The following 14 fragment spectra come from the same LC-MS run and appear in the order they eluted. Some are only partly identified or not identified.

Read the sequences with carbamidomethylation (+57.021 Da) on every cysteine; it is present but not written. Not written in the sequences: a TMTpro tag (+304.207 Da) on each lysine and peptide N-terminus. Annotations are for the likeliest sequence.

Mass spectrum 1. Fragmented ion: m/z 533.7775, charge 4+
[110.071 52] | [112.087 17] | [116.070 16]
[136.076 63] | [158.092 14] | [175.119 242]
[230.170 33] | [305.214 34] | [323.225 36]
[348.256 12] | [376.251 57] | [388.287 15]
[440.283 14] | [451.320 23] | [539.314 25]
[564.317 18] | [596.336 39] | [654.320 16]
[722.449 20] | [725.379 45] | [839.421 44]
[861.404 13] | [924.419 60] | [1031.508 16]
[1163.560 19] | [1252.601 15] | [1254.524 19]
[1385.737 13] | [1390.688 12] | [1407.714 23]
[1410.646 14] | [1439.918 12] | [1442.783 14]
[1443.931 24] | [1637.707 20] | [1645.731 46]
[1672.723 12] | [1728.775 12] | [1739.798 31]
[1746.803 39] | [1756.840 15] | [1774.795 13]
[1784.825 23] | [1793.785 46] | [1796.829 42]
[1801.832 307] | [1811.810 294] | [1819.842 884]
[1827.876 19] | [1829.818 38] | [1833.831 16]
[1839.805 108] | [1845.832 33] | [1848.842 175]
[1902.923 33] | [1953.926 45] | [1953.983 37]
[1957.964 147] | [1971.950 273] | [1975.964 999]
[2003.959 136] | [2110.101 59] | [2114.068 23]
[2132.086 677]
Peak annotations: 112.087 (R-NH3 immonium); 136.076 (Y immonium); 158.092 (y1-NH3); 175.119 (y1); 305.214 (whole tag); 348.256 (a1); 376.251 (b1); 539.314 (b2); 596.336 (b3); 722.449 (y3); 861.404 (b5); 1031.508 (b7); 1385.737 (y9); 1410.646 (b10); 1756.840 (y12); 1957.964 (b12); 2132.086 (p)
Candidate: AYGENIGYSEKDR with a sodium ion in place of a proton (+21.982 Da); the site is not settled
Match confidence: uncertain
Lower-ranked matches: none found

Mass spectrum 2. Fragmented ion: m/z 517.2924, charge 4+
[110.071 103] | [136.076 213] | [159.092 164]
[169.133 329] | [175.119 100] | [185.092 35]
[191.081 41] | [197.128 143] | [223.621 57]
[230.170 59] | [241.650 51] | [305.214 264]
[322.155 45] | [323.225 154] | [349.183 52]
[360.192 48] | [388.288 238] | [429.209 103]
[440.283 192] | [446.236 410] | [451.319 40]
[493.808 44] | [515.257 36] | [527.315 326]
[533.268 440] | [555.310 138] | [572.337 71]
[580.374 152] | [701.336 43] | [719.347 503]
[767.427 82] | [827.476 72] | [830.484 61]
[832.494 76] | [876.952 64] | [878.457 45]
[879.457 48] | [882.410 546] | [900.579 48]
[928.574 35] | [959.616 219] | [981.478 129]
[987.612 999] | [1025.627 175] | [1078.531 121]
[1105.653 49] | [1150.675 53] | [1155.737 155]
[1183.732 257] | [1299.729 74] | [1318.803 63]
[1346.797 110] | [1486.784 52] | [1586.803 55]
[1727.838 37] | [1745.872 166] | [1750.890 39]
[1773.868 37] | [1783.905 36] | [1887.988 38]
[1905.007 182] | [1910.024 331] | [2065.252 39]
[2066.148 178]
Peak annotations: 136.076 (Y immonium); 159.092 (W immonium); 169.133 (internal-PV-CO); 175.119 (y1); 185.092 (internal-SP); 197.128 (internal-PV); 223.621 (y4(2+)); 305.214 (whole tag); 349.183 (y3); 360.192 (internal-PVY); 429.209 (y4-NH3); 446.236 (y4); 515.257 (y5-H2O); 527.315 (a2); 533.268 (y5); 555.310 (b2); 701.336 (y6-H2O); 719.347 (y6); 882.410 (y7); 959.616 (a3); 981.478 (y8); 987.612 (b3); 1078.531 (y9); 1155.737 (a5); 1183.732 (b5); 1318.803 (a6); 1346.797 (b6)
Candidate: SYKPVYWSPSSR as its M+1 isotope
Match confidence: secure
Lower-ranked matches: none found
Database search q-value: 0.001
Order not shown by the fragments: S1-Y2

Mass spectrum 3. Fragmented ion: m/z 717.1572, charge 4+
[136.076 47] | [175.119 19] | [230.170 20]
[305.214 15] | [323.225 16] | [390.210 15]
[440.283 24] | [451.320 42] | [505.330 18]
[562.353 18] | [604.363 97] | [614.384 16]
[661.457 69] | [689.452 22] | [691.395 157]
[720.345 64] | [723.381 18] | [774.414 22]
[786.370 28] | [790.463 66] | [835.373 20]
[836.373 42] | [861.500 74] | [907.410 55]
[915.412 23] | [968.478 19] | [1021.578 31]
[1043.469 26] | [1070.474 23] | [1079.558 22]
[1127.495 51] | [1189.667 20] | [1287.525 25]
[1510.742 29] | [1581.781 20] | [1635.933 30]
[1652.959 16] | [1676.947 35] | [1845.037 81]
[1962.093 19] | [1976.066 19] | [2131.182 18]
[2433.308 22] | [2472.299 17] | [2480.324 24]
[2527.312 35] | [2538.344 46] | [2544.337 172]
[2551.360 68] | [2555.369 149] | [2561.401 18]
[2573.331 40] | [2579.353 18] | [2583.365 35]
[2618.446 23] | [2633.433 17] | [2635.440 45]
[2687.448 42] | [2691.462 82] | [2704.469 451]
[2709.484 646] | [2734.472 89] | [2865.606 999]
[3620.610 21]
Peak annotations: 136.076 (Y immonium); 305.214 (whole tag); 451.320 (y1); 505.330 (b2); 614.384 (y2); 774.414 (y3); 1021.578 (b6); 1189.667 (b8); 1635.933 (b12-NH3); 1652.959 (b12); 1676.947 (y12); 1845.037 (y14); 1962.093 (b16-NH3); 2865.606 (p)
Candidate: SLSCLRPAPPLRPSAALCYK
Match confidence: probable
Lower-ranked matches: none found
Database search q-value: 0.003
Order not shown by the fragments: S1-L2, S3-R6, P7-A8, P9-R12, P13-L17

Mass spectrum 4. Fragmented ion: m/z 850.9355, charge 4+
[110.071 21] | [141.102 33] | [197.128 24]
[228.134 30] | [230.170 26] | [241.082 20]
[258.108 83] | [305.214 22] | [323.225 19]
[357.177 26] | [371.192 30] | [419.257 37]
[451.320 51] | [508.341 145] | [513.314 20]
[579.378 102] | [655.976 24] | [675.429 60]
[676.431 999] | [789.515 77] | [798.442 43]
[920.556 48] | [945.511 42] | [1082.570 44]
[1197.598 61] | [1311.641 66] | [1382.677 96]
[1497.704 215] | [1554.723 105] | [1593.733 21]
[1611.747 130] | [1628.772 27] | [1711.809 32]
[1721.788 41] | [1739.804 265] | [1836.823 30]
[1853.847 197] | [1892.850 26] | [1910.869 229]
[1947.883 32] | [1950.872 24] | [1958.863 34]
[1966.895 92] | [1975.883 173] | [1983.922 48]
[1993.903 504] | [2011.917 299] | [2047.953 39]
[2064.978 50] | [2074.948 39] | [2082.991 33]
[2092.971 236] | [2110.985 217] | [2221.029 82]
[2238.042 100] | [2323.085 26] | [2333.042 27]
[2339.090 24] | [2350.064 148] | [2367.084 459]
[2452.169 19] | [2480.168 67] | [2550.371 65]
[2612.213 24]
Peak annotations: 110.071 (H immonium); 228.134 (internal-VQ); 258.108 (internal-QE); 305.214 (whole tag); 357.177 (internal-VQE); 371.192 (internal-QEI); 419.257 (b2); 451.320 (y1); 508.341 (y2); 579.378 (y3); 676.431 (y4); 789.515 (y5); 798.442 (b6); 920.556 (y6); 945.511 (b7); 1082.570 (b8); 1197.598 (b9); 1311.641 (b10); 1382.677 (b11); 1497.704 (b12); 1554.723 (b13); 1593.733 (b14-H2O); 1611.747 (b14); 1711.809 (a15); 1721.788 (b15-H2O); 1739.804 (b15); 1836.823 (b16-NH3); 1853.847 (b16); 1892.850 (b17-H2O); 1910.869 (b17); 1983.922 (a18); 1993.903 (b18-H2O); 2011.917 (b18); 2082.991 (a19); 2092.971 (b19-H2O); 2110.985 (b19); 2221.029 (b20-H2O); 2350.064 (b21-H2O); 2612.213 (b23)
Candidate: GGPPGQFHDNAN[Deamidated]GGQNGTVQEIMIPAGK
Match confidence: secure
Lower-ranked matches: none found
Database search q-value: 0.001
Order not shown by the fragments: G1-G2, P3-Q6, Q20-I22

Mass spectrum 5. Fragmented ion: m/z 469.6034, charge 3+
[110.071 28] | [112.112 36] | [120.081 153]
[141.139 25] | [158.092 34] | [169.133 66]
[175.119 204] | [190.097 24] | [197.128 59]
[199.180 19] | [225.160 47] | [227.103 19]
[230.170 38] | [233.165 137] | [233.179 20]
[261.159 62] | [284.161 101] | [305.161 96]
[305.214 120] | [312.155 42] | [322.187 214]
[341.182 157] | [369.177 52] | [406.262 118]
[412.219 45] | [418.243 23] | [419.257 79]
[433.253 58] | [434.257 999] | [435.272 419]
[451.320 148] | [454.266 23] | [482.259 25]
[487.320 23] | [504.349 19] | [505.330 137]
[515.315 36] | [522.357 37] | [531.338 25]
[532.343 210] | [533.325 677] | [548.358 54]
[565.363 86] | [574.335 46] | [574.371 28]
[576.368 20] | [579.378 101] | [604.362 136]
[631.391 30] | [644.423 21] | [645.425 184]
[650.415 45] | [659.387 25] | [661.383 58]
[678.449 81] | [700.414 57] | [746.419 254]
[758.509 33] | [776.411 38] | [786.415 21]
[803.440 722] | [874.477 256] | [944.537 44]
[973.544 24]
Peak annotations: 120.081 (F immonium); 158.092 (y1-NH3); 169.133 (internal-T[Dehydrated]I-CO); 175.119 (y1); 197.128 (internal-T[Dehydrated]I); 233.165 (internal-IF-CO); 261.159 (internal-IF); 305.161 (y2-NH3); 305.214 (whole tag); 312.155 (internal-DT[Dehydrated]I); 322.187 (y2); 369.177 (internal-GDT[Dehydrated]I); 406.262 (a1); 418.243 (y3-NH3); 434.257 (b1); 435.272 (y3); 505.330 (a2); 515.315 (b2-H2O); 533.325 (b2); 548.358 (y4); 576.368 (a3); 604.362 (b3); 631.391 (y5); 661.383 (b4); 746.419 (y6); 776.411 (b5); 786.415 (y7-NH3); 803.440 (y7); 874.477 (y8); 973.544 (y9)
Candidate: EVAGDT[Dehydrated]IIFR
Match confidence: probable
Lower-ranked matches: none found
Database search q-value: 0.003
Order not shown by the fragments: none

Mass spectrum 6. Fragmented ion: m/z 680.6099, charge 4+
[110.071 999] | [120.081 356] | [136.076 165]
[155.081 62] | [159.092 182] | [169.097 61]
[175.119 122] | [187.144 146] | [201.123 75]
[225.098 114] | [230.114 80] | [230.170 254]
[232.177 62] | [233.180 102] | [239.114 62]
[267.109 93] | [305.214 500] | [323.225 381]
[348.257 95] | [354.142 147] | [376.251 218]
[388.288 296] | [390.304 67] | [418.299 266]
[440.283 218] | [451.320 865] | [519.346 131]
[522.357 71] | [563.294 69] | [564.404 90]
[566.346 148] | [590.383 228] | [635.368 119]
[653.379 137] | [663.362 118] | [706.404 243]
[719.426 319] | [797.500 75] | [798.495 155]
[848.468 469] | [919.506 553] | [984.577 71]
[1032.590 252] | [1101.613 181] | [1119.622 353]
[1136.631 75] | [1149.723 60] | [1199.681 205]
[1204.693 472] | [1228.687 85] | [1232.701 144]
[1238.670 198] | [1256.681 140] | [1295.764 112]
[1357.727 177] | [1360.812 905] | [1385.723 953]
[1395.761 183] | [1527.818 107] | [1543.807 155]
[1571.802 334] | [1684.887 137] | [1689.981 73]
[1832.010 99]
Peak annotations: 110.071 (H immonium); 159.092 (W immonium); 201.123 (internal-IS); 225.098 (internal-SH); 239.114 (internal-HE-CO); 267.109 (internal-HE); 305.214 (whole tag); 354.142 (internal-SHE); 390.304 (a1); 418.299 (b1); 451.320 (y1); 519.346 (b2); 566.346 (y2); 590.383 (b3); 635.368 (y3); 706.404 (y4); 719.426 (b4); 848.468 (b5); 919.506 (b6); 1032.590 (b7); 1101.613 (b8-H2O); 1119.622 (b8); 1228.687 (a9); 1238.670 (b9-H2O); 1256.681 (b9); 1357.727 (a10); 1385.723 (b10); 1543.807 (a11); 1571.802 (b11); 1684.887 (b12)
Candidate: ITAEEAISHEWISGNAAS[Dehydrated]DK
Match confidence: uncertain
Lower-ranked matches: ITAEEAISHEWIS[Dehydrated]GNAASDK (outside chance)
The doubt is over which residue is modified.

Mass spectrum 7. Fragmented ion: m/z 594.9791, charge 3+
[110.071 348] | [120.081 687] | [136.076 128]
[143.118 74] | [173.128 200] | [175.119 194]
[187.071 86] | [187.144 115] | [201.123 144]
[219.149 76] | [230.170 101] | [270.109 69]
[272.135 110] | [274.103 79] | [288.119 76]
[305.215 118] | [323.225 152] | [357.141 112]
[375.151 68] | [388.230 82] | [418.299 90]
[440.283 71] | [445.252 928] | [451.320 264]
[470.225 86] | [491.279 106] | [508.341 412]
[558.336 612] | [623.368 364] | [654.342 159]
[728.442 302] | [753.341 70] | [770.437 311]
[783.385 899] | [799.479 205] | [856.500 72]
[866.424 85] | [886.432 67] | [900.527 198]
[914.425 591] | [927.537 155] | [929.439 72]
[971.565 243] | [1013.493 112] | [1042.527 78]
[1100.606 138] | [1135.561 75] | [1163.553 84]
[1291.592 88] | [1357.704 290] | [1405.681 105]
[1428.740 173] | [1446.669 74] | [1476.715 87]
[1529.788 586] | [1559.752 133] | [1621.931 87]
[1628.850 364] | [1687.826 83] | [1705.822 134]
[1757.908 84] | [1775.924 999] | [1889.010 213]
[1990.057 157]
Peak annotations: 120.081 (F immonium); 136.076 (Y immonium); 305.215 (whole tag); 451.320 (y1); 491.279 (b2); 508.341 (y2); 623.368 (y3); 654.342 (b3); 770.437 (y4); 783.385 (b4); 886.432 (a5); 914.425 (b5); 1013.493 (b6)
Candidate: EGYEMVFDGK
Match confidence: secure
Lower-ranked matches: none found
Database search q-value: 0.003
Order not shown by the fragments: E1-G2

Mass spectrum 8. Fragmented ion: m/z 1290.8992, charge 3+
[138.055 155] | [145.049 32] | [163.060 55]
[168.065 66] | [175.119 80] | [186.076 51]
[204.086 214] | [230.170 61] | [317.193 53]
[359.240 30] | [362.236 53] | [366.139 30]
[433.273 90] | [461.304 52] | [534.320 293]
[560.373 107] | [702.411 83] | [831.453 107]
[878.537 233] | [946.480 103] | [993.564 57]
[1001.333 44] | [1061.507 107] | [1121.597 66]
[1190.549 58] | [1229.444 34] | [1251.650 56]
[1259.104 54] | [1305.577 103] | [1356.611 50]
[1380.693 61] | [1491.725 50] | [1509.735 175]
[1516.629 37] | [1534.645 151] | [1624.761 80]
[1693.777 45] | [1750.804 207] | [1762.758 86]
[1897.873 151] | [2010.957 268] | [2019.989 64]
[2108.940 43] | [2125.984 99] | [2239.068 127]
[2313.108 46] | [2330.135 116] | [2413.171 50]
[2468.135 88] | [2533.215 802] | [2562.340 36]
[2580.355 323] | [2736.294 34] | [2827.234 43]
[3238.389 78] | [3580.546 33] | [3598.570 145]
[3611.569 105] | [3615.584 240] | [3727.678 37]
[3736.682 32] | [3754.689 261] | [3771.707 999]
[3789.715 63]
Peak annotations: 175.119 (y1); 317.193 (y3); 362.236 (b1); 433.273 (b2); 534.320 (b3); 702.411 (b5); 831.453 (b6); 878.537 (y5); 946.480 (b7); 993.564 (y6); 1061.507 (b8); 1190.549 (b9); 1251.650 (y8); 1305.577 (b10); 1356.611 (y21-H3PO4(2+)); 1380.693 (y9); 1491.725 (y10-H2O); 1509.735 (y10); 1516.629 (b12-H2O); 1534.645 (b12); 1624.761 (y11); 1693.777 (y12-H3PO4); 1750.804 (y13-H3PO4); 1762.758 (b14); 1897.873 (y14-H3PO4); 2010.957 (y15-H3PO4); 2108.940 (y15); 2125.984 (y16-H3PO4); 2239.068 (y17-H3PO4); 2468.135 (y19-H3PO4); 2827.234 (y22-H3PO4); 3598.570 (b28-H3PO4)
Candidate: GATPAEDDEDNDIDLFGS[Phospho]DEEEEDKEAAR
Match confidence: secure
Lower-ranked matches: none found
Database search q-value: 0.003
Order not shown by the fragments: P4-A5, N11-D12, I13-D14, L15-S18, K25-E26

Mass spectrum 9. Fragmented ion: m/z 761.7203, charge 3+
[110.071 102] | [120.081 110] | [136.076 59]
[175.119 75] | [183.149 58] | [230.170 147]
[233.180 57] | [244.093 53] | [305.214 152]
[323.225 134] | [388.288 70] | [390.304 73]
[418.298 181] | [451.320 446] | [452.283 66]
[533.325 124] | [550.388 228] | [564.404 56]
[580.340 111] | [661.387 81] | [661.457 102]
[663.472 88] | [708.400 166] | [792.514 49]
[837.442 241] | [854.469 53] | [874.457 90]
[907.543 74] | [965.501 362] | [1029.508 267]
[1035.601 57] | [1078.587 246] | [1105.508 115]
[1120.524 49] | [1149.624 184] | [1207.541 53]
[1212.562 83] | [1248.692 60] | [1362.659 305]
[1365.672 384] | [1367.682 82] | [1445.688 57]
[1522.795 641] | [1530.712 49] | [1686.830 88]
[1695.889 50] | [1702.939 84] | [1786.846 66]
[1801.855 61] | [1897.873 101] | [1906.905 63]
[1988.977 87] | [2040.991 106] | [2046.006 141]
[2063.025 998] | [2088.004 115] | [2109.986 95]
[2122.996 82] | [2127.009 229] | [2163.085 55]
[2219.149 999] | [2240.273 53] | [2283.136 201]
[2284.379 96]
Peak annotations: 305.214 (whole tag); 390.304 (a1); 418.298 (b1); 451.320 (y1); 533.325 (b2); 661.387 (b3); 1120.524 (y7); 1362.659 (y9); 1367.682 (b9-CH4SO); 1445.688 (y10-CH4SO); 1686.830 (y12-CH4SO); 1801.855 (y13-CH4SO); 2283.136 (p)
Candidate: IDQLM[Oxidation]IEMDGTENK plus a sodium ion in place of a proton (+21.982 Da), site not determined
Match confidence: uncertain
Lower-ranked matches: none found

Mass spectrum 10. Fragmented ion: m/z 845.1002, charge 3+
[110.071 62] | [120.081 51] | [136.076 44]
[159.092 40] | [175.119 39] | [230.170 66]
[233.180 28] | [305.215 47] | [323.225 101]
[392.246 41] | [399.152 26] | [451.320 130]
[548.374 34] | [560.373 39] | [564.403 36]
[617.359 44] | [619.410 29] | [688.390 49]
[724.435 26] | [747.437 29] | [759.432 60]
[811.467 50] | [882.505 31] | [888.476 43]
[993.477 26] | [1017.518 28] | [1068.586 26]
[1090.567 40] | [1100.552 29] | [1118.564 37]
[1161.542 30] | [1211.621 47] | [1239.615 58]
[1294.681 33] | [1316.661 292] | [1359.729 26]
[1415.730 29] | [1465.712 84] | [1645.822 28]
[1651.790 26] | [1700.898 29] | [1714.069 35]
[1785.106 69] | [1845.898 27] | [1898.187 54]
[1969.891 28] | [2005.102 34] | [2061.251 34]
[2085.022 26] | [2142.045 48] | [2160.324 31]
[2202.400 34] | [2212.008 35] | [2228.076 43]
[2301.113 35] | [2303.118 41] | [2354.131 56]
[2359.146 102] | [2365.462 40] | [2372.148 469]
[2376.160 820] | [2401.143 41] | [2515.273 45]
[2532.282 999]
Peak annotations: 159.092 (W immonium); 305.215 (whole tag); 392.246 (b1); 451.320 (y1); 564.403 (y2); 617.359 (b4); 688.390 (b5); 724.435 (y3); 759.432 (b6); 811.467 (y4); 882.505 (y5); 888.476 (b7); 1017.518 (b8); 1068.586 (y6); 1090.567 (a9); 1100.552 (b9-H2O); 1118.564 (b9); 1316.661 (y8); 1415.730 (y9); 1465.712 (b12); 1645.822 (y11); 1651.790 (b13); 1845.898 (y13); 1969.891 (b16); 2085.022 (y16); 2142.045 (y17)
Candidate: SGPAAAEETVPEWASCLK with a sodium ion in place of a proton (+21.982 Da); the site is not settled
Match confidence: probable
Lower-ranked matches: none found

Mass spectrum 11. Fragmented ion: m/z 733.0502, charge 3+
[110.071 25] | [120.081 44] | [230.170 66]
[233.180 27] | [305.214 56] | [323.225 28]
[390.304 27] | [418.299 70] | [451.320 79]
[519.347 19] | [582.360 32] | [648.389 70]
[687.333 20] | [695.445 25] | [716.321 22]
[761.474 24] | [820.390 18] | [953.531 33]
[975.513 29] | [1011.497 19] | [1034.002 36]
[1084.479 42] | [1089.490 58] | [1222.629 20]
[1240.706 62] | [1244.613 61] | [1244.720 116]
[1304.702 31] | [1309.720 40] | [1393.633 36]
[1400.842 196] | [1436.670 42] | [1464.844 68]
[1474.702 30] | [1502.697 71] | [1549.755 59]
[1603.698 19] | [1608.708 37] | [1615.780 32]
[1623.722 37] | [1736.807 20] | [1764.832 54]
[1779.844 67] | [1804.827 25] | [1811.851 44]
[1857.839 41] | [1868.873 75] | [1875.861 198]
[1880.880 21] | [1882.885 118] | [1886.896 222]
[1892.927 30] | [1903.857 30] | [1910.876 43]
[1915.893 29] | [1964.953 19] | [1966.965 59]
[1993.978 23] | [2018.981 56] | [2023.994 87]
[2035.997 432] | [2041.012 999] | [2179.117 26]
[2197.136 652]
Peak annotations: 305.214 (whole tag); 390.304 (a1); 418.299 (b1); 451.320 (y1); 519.347 (b2); 582.360 (y2); 648.389 (b3); 695.445 (y3); 761.474 (b4); 953.531 (y5); 1244.613 (b8); 1436.670 (y9); 1474.702 (a10); 1502.697 (b10); 1549.755 (y10); 1615.780 (b11); 1779.844 (y12); 2197.136 (p)
Candidate: LTELSMQDEELMK, carrying a sodium ion in place of a proton (+21.982 Da) at an undetermined site
Match confidence: uncertain
Lower-ranked matches: none found

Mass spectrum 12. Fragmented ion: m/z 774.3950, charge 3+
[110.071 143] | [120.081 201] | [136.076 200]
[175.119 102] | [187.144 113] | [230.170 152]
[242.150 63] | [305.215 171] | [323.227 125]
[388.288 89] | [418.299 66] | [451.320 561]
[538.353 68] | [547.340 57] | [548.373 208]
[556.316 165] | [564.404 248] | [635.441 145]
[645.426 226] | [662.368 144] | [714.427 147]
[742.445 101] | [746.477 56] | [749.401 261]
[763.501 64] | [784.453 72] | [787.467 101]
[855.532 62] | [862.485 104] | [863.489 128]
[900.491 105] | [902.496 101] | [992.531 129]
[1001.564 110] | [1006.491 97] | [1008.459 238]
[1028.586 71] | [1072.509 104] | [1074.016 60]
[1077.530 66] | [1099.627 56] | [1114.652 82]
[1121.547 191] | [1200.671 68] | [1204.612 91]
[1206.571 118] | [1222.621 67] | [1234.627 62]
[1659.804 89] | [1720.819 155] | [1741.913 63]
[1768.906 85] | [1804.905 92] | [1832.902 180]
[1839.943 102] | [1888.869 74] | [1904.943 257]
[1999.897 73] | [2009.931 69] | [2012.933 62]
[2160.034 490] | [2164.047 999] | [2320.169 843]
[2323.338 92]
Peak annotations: no ion series assigned
Candidate: no confident match

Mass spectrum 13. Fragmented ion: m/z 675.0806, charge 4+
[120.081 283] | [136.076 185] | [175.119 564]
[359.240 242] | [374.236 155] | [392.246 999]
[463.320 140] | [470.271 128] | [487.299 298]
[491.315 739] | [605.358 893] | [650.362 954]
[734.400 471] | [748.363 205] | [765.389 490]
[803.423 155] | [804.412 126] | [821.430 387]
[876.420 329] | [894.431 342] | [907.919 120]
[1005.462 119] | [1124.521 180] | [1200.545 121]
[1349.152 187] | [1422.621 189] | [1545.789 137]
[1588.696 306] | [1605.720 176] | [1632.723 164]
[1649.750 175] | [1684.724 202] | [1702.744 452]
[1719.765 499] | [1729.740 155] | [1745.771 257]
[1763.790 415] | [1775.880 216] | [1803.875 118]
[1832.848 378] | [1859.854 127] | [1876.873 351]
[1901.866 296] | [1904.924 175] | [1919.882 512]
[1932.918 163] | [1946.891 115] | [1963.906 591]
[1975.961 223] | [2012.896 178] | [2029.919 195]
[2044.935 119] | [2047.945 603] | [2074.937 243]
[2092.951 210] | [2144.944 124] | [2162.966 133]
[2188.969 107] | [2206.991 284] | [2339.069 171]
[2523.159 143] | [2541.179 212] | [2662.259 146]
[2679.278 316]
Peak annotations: 120.081 (F immonium); 136.076 (Y immonium); 175.119 (y1); 359.240 (y3); 392.246 (b1); 463.320 (a2); 470.271 (y4-NH3); 487.299 (y4); 491.315 (b2); 605.358 (b3); 650.362 (y5); 734.400 (b4); 748.363 (y6-NH3); 765.389 (y6); 803.423 (b5-H2O); 804.412 (b5-NH3); 821.430 (b5); 876.420 (y7-H2O); 894.431 (y7); 1349.152 (p(2+)); 1422.621 (y11); 1632.723 (y13-NH3); 1649.750 (y13); 1745.771 (y14-H2O); 1763.790 (y14); 1775.880 (a13); 1803.875 (b13); 1859.854 (y15-NH3); 1876.873 (y15); 1904.924 (a14); 1932.918 (b14); 1946.891 (y16-NH3); 1963.906 (y16); 2029.919 (b15-H2O); 2047.945 (b15); 2074.937 (y17-H2O); 2092.951 (y17); 2188.969 (y18-H2O); 2206.991 (y18); 2339.069 (b17)
Candidate: SVNESLNNLFITEEDYQALR with a calcium ion in place of two protons (+37.947 Da); the site is not settled
Match confidence: probable
Lower-ranked matches: none found

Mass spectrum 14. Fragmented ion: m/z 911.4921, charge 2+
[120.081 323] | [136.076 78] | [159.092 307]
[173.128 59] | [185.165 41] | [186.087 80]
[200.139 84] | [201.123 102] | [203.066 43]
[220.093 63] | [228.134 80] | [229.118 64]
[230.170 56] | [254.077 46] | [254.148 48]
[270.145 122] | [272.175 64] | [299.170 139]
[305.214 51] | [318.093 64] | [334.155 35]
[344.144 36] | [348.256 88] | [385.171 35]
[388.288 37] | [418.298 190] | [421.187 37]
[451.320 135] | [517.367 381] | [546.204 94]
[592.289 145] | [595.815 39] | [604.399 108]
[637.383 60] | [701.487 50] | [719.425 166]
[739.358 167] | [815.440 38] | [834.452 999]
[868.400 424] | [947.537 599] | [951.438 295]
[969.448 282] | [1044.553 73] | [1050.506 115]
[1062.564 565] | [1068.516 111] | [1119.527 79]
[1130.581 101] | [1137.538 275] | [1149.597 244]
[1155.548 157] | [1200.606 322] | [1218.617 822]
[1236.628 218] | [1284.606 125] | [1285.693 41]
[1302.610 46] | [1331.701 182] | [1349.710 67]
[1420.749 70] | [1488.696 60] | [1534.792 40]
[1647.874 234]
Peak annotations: 173.128 (internal-SL-CO); 186.087 (internal-AN); 200.139 (internal-NL-CO); 201.123 (internal-SL); 203.066 (internal-SD); 228.134 (internal-NL); 229.118 (internal-DL); 299.170 (internal-LAN); 305.214 (whole tag); 318.093 (internal-SDD); 344.144 (internal-DDL); 418.298 (b1); 517.367 (b2); 604.399 (b3); 719.425 (b4); 834.452 (b5); 947.537 (b6); 1044.553 (b7-H2O); 1062.564 (b7); 1149.597 (b8); 1218.617 (b9-H2O); 1236.628 (b9); 1331.701 (b10-H2O); 1349.710 (b10); 1420.749 (b11); 1534.792 (b12); 1647.874 (b13)
Candidate: LVSDDLDSSLANLVG
Match confidence: secure
Lower-ranked matches: none found
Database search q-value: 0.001
Order not shown by the fragments: V14-G15

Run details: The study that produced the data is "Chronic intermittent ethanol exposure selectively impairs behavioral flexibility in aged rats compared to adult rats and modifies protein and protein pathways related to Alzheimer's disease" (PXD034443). The sample analysed here came from Rattus norvegicus. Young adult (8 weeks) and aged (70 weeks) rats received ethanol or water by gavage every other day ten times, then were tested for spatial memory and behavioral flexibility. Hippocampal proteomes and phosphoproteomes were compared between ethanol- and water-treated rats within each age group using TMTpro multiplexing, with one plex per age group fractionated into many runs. Sample details: material: hippocampus; time: young adult (8 weeks old at start); tmt mix: ethanol gavage and water gavage rats; fraction: 21. Protease for the digest: trypsin. The mass spectrometer was Q Exactive HF.